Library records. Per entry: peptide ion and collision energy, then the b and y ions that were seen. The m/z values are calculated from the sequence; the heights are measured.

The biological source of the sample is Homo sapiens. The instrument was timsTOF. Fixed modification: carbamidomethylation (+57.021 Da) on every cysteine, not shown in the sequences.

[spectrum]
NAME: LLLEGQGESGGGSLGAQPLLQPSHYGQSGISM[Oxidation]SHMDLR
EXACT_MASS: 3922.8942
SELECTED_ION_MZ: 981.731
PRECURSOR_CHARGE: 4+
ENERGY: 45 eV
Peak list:
picco 1185.575: 100 (b13)
picco 654.382: 94 (b6)
picco 758.361: 93 (y6)
picco 1249.599: 82 (y22²⁺)
picco 1285.118: 81 (y23²⁺)
picco 984.500: 73 (b10)
picco 1298.659: 71 (b14)
picco 1098.543: 67 (b12)
picco 840.446: 59 (b8)
picco 1313.629: 49 (y24²⁺)
picco 1185.570: 46 (y21²⁺)

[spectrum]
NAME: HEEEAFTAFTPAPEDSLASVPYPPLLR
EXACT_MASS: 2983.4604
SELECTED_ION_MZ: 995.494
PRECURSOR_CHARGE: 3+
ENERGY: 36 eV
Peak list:
picco 855.509: 100 (y7)
picco 582.254: 66 (b10²⁺)
picco 1065.487: 39 (b20²⁺)
picco 743.299: 38 (b6)
picco 1015.953: 37 (b19²⁺)
picco 1071.068: 33 (y20²⁺)
picco 911.491: 32 (y17²⁺)
picco 962.015: 31 (y18²⁺)
picco 972.437: 29 (b18²⁺)
picco 428.258: 27 (y7²⁺)
picco 915.384: 26 (b8)
picco 844.347: 25 (b7)
picco 1062.453: 23 (b9)
picco 880.376: 22 (b16²⁺)
picco 827.446: 20 (y15²⁺)
picco 1041.609: 17 (y9)
picco 1112.646: 17 (y10)
picco 1195.545: 17 (b22²⁺)
picco 556.827: 17 (y10²⁺)
picco 758.456: 17 (y6)
picco 954.577: 16 (y8)
picco 595.393: 15 (y5)
picco 666.299: 13 (b12²⁺)
picco 1331.590: 11 (b12)
picco 1163.500: 11 (b10)

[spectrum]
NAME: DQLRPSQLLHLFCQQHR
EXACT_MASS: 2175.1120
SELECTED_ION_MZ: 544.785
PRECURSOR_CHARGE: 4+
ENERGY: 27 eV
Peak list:
picco 563.272: 100 (y8²⁺)
picco 494.743: 86 (y7²⁺)
picco 724.904: 78 (b12²⁺)
picco 413.214: 75 (b7²⁺)
picco 875.394: 69 (y6)
picco 349.185: 67 (b6²⁺)
picco 440.236: 54 (y3)
picco 594.828: 53 (b10²⁺)
picco 697.363: 51 (b6)
picco 868.949: 50 (b14²⁺)
picco 357.177: 48 (b3)
picco 513.278: 43 (b4)
picco 740.385: 43 (y11²⁺)
picco 1051.589: 43 (b9)
picco 568.295: 42 (y4)
picco 676.356: 41 (y10²⁺)
picco 832.428: 41 (y13²⁺)
picco 728.326: 39 (y5)
picco 312.178: 34 (y2)
picco 825.421: 25 (b7)
picco 988.478: 22 (y7)
picco 910.478: 22 (y14²⁺)
picco 469.756: 16 (b8²⁺)

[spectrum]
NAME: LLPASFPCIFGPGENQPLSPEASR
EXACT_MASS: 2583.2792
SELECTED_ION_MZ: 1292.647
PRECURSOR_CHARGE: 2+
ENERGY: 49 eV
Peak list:
picco 559.283: 100 (y5)
picco 646.315: 78 (y6)
picco 1585.760: 72 (y15)
picco 333.188: 69 (y3)
picco 886.449: 60 (b8)
picco 629.366: 51 (b6)
picco 999.533: 49 (b9)
picco 726.419: 48 (b7)
picco 856.452: 45 (y8)
picco 1381.671: 41 (y13)
picco 1203.623: 33 (b11)
picco 1438.692: 21 (y14)